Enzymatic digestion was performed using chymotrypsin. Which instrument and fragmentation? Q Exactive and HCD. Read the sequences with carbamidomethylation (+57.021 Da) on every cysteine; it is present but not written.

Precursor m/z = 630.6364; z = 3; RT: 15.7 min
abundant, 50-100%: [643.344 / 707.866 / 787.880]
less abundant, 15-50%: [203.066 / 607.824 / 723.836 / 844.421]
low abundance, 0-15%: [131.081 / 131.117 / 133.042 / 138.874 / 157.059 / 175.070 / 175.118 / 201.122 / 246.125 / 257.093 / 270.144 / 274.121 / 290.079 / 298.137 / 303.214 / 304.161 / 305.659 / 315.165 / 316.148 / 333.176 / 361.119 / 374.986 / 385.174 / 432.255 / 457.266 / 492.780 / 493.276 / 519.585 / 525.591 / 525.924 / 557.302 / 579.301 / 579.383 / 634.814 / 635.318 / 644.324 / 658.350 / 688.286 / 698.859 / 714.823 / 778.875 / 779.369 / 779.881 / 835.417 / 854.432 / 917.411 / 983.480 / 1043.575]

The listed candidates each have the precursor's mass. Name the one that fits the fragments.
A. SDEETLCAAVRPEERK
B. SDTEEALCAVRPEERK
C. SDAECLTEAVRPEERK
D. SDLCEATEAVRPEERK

Best fit: D

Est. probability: 0.99
What each peak is:
  787.880 y13^2
  707.866 y12^2
  643.344 y11^2
  607.824 y10^2
  844.421 y14^2
  203.066 b2
  316.148 b3
  432.255 y3
  492.780 y8^2
  698.859 y12-18^2
  274.121 internal-LC
  779.369 y13-17^2
  175.070 a2
  133.042 C(cam) immonium
  557.302 y9^2
  290.079 internal-CE
  778.875 y13-18^2
  525.591 y13^3
  658.350 y5
  835.417 y14-18^2
  298.137 b3-18
  246.125 internal-LC-28
  303.214 y2
  457.266 y7^2
  361.119 internal-CEA